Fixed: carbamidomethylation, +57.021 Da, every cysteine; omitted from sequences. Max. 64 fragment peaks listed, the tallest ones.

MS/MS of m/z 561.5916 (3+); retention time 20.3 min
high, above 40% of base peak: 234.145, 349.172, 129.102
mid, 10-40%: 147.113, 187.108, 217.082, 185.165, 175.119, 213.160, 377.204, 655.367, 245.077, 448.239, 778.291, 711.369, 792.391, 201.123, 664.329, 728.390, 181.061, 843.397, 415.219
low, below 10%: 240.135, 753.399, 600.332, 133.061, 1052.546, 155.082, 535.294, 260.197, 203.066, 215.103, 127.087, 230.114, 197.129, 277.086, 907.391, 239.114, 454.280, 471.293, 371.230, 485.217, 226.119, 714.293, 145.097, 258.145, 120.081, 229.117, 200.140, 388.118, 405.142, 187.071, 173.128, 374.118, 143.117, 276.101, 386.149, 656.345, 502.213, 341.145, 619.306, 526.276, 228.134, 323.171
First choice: DEEKM(+15.99)EIQEM(+15.99)QLK - 0.50; or DEEKM(+15.99)ELQEM(+15.99)QLK - 0.50
I/L variants: identical fragment masses.
Peak labels for the leading candidate: y1-H2O 129.10, y1 147.11, a2 217.08, b2 245.08, y2 260.20, y3-NH3 371.23, b3 374.12, y4-CH4SO 471.29, b4 502.21, y4 535.29, y5-CH4SO 600.33, y5 664.33, b6-CH4SO 714.29, y6-CH4SO 728.39, b6 778.29, y6 792.39

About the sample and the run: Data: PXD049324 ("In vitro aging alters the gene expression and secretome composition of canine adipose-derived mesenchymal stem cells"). Material from Canis lupus familiaris was analysed. The study asks how in vitro aging (serial passaging) of canine adipose-derived mesenchymal stem cells changes their gene expression and secretome. Conditioned serum-free medium was collected from cells of six donors at passages 3 and 6 and analysed by LC-MS/MS proteomics. 48 h serum-free DMEM conditioned medium; TCA/deoxycholate precipitation, DTT/IAA, trypsin digestion; EASY-nLC 1200 C18 2 h gradient; Q Exactive Plus DDA top-12. Conditions of this sample: strain: adipose-derived mesenchymal stem cells; material: secretome (conditioned culture medium); health: healthy donor; medium: serum-free DMEM low glucose, 48 h; extract: TCA/deoxycholate protein precipitation, trypsin digest. The digestion used trypsin. Spectra were acquired on Q Exactive Plus.